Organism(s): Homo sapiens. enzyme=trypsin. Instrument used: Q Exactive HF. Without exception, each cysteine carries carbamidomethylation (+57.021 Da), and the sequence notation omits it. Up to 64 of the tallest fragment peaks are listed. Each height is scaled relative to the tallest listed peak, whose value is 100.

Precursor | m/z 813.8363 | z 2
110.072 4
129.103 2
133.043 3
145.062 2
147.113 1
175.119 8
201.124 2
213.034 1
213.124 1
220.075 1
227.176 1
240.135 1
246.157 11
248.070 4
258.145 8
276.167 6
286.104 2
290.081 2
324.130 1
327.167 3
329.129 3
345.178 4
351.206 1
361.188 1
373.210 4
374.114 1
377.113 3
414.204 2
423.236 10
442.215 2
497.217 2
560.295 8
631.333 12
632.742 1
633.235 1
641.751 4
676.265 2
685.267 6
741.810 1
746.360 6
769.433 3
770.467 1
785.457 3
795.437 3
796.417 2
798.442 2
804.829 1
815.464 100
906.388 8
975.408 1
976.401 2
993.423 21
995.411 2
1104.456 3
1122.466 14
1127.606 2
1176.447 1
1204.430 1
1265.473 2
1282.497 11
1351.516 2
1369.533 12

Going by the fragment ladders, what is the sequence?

The uncharged mass of the precursor at m/z 813.8363 (2+) is 1625.658 Da.

y series, reading in from the C-terminus, initial value water plus a proton (19.018):
y1 175.119: +156.101 = R
y2 276.167: +101.048 = T
y3 423.236: +147.069 = F
y4 560.295: +137.059 = H
y5 631.333: +71.038 = A
y6 746.360: +115.027 = D
y7 906.388: +160.028 = C(+57.02)
y8 993.423: +87.035 = S
y9 1122.466: +129.043 = E
y10 1282.497: +160.031 = C(+57.02)
y11 1369.533: +87.036 = S
Spacing between the final y ion and MH+: 257.13 = a gap that fits A + W, or E + K, or R + T (order open)

b series, read from the N-terminus, beginning at a proton (1.007):
b2 145.062: +144.055 = a gap that fits G + S (order open)
b3 258.145: +113.083 = L/I
b4 345.178: +87.033 = S
b ion 1204.430: +859.252 = a gap (residues unknown)
b ion 1351.516: +147.086 = F
What is left from the last b ion to MH+ less water: 257.14 = a gap that fits E + K, or R + T (order open)

Partial sequence: {144.055}LSCESCDAHFTR. Mass does not tell L from I, so L stands for either.

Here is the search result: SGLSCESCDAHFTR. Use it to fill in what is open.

The gap of 144.055 is SG, calculated 144.053.
Total: 1625.656 Da calculated, 1625.658 Da from the precursor.

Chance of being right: 99%
Peak assignments:
Imm-H 110.07
Imm-C(cam) 133.04
b2 145.06
y1 175.12
internal LS 201.12
internal SC-CO 220.08
b3-H2O 240.14
internal SC 248.07
b3 258.15
y2 276.17
internal CE 290.08
internal DAH 324.13
b4-H2O 327.17
b4 345.18
internal SCE 377.11
y3 423.24
y8^2 497.22
y4 560.30
y5 631.33
y10-H2O^2 632.74
y10-NH3^2 633.24
y10^2 641.75
y11^2 685.27
y12^2 741.81
y6 746.36
precursor-H2O^2 804.83
y7 906.39
y8-H2O 975.41
y8-NH3 976.40
y8 993.42
y9-H2O 1104.46
y9 1122.47
a11 1176.45
b11 1204.43
y10-NH3 1265.47
y10 1282.50
b12 1351.52
y11 1369.53